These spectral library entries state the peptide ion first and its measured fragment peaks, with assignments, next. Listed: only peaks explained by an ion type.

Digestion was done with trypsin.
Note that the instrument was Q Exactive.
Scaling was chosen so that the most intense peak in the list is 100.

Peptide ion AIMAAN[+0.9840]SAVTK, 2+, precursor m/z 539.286
84.082 25 imm(K-NH3)
86.097 66 imm(L/I)
104.054 40 imm(M)
129.102 14 y1-H2O
147.113 11 y1
157.134 100 a2
175.090 19 int MA-CO
185.129 52 b2
203.085 15 int MA
248.161 26 y2
274.122 7 int MAA
316.169 12 b3
347.229 10 y3
418.266 11 y4
505.300 34 y5
620.326 38 y6
691.363 48 y7
762.401 48 y8
893.442 39 y9
Conf.: near certain